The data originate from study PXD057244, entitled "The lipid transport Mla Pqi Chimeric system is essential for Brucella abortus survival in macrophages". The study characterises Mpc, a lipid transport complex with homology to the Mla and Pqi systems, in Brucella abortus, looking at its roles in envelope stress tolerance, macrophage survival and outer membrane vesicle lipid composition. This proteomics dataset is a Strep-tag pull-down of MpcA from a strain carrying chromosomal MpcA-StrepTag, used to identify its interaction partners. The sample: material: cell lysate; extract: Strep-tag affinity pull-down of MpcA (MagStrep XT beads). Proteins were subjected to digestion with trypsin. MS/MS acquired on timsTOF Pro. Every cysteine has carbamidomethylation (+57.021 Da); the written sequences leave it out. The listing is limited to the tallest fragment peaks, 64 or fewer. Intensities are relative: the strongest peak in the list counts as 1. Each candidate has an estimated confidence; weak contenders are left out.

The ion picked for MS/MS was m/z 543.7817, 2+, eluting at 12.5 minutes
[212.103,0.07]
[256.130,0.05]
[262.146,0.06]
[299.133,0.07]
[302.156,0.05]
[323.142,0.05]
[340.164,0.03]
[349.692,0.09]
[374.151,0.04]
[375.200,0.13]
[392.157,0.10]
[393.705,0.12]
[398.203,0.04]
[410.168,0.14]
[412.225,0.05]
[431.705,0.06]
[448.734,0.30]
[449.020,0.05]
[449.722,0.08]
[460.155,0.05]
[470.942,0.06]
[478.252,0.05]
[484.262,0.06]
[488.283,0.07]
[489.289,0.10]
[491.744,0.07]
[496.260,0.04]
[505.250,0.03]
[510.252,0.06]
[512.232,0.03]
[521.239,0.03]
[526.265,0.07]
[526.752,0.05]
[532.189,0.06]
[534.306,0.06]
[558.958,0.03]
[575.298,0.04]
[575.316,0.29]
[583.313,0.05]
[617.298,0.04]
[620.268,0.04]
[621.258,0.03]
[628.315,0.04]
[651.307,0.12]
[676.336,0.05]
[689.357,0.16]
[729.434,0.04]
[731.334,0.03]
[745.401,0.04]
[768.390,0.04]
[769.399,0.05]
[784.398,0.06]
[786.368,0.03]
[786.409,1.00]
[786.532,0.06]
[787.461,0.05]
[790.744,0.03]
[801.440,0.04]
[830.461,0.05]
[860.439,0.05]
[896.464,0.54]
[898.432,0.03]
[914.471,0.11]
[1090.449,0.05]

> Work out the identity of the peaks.
375.20: y3, 488.28: y4, 575.32: y5, 689.36: y6, 786.41: y7, 393.71: y7^2, 914.47: y8, 398.20: b4, 768.39: y7-18, 896.46: y8-18, 448.73: y8-18^2, 212.10: internal PN, 299.13: internal PNS, 340.16: internal QPN

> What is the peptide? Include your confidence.
TAQPNSLEAR
Match probability: 0.99
Runners-up: none in contention